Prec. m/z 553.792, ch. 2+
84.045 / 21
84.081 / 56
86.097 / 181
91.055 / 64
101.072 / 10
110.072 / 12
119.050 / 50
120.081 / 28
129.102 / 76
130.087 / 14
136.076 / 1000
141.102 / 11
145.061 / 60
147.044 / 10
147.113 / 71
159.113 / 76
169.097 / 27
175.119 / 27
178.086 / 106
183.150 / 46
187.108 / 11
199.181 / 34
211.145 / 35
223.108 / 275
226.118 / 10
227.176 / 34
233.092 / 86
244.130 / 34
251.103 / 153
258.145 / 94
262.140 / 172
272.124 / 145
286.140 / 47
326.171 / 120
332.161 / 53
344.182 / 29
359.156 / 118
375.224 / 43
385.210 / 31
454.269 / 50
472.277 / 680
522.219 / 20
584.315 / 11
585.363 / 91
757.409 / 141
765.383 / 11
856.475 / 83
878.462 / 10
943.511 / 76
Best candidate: YSVD(cam)IPLDK (prob. 90%)
Mods: carbamidomethylation on D4 | Elemental formula: C50H79N11O17 | Calculated monoisotopic mass: 1105.5655 Da | Share of listed intensity explained: 88% | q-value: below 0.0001 | Protein: Large ribosomal subunit protein eL27 (RPL27, P61353) | Residues: 85-93 | Species: Homo sapiens | Residues whose order the peaks leave open: none
Interpreted peaks: 84.081 -> Imm-K-NH3, 86.097 -> Imm-L/I, 129.102 -> y1-H2O, 130.087 -> y1-NH3, 136.076 -> Imm-Y, 147.113 -> y1, 159.113 -> int(SV-CO), 169.097 -> int(SV-H2O), 183.150 -> int(IP-CO), 187.108 -> int(SV), 211.145 -> int(IP), 223.108 -> a2, 233.092 -> b2-H2O, 244.130 -> y2-H2O, 251.103 -> b2, 258.145 -> int(D(cam)I-CO), 262.140 -> y2, 272.124 -> int(VD(cam)), 286.140 -> int(D(cam)I), 326.171 -> int(PLD), 332.161 -> b3-H2O, 359.156 -> int(SVD(cam)), 375.224 -> y3, 385.210 -> int(VD(cam)I), 454.269 -> y4-H2O, 472.277 -> y4, 522.219 -> b4, 585.363 -> y5, 757.409 -> y6, 856.475 -> y7, 943.511 -> y8

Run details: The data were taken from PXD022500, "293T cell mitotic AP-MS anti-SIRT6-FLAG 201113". Sample organism: Homo sapiens. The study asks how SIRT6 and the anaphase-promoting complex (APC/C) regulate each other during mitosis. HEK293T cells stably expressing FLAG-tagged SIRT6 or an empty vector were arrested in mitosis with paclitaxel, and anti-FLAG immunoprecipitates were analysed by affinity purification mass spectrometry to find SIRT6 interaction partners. The sample: strain: HEK293T; material: cells; treatment: paclitaxel (mitotic arrest); time: mitosis; medium: DMEM with 10% fetal bovine serum; extract: anti-FLAG immunoprecipitation, in-gel digest. Enzyme: trypsin. Instrument: Q Exactive HF; fragmentation: HCD.